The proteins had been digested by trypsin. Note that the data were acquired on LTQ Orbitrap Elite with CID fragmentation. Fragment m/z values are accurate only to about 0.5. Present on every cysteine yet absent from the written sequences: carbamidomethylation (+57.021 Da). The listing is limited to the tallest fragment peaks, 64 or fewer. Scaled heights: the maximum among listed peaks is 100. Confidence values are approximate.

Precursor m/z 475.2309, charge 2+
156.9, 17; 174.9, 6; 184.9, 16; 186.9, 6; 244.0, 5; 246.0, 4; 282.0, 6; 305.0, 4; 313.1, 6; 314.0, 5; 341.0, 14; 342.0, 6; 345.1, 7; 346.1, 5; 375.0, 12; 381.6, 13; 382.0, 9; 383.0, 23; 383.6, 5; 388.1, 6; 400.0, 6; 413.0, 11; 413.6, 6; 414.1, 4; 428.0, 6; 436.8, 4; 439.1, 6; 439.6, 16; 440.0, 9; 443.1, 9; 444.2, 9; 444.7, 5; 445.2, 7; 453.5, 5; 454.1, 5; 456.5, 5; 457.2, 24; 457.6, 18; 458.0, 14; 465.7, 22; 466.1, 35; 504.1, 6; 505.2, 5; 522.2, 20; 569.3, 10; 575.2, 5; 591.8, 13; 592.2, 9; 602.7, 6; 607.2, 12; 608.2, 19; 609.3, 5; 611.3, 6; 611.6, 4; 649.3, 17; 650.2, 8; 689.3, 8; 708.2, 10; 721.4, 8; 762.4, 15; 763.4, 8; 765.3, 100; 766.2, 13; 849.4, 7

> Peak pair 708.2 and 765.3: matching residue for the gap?
The peaks are 57.1 apart, matching glycine (G) with residue mass 57.0.

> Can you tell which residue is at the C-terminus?
Arginine, symbol R.

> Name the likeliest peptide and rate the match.
ALGWM(ox)AER
Probability: 99%
Alternative assignments: none in contention

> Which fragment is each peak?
{"y1+": 174.9, "b2+": 184.9, "y3+": 375.0, "y6++": 383.0, "y7++": 439.6, "prec-H2O++": 466.1, "y4-H2O+": 504.1, "y4+": 522.2, "b5+": 575.2, "y5+": 708.2, "y6+": 765.3, "y6+ isotope": 766.2}

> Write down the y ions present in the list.
y1, y3, y4, y5, y6 and y7.

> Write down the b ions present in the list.
b2 and b5.

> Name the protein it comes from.
Alpha/beta hydrolase (A4U53_03600, A0A179BMJ7, Rhizobium leguminosarum), residues 214 to 221 (other genes whose proteins hold it: 2).

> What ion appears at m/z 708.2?
m/z 708.2 corresponds to y5+, i.e. the last 5 residues (WMAER), charge 1+.